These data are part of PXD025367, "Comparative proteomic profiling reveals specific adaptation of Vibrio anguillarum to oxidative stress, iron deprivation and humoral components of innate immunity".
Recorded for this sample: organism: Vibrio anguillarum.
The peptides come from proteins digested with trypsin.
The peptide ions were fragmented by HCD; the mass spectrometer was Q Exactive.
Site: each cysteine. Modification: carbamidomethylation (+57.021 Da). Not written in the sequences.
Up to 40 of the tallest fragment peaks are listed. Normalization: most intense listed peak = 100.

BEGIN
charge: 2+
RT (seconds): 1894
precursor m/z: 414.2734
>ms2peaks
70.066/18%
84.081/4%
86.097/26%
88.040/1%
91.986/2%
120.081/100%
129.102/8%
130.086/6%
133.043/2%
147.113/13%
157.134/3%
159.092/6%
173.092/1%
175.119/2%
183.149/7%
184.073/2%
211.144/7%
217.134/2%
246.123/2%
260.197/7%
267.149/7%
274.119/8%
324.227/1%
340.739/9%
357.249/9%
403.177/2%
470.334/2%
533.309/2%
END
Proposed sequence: FPIIPLK
Confidence: 0.99
Also possible: none
Modifications: none | Calculated monoisotopic mass: 826.5317 Da | Precursor mass error: +0.7 ppm | Matched intensity: 84% | Bonds covered: 5 of 6 | Observed mass: 826.532 Da | Order not fixed by the main ion series: P2-I3
Interpreted peaks: 70.07 (immonium P), 84.08 (immonium K-NH3), 86.10 (immonium L/I), 120.08 (immonium F), 129.10 (y1-H2O), 130.09 (y1-NH3), 147.11 (y1), 183.15 (int PI-CO), 211.14 (int PI), 217.13 (a2), 260.20 (y2), 324.23 (int PII), 340.74 (y6²⁺), 357.25 (y3), 470.33 (y4)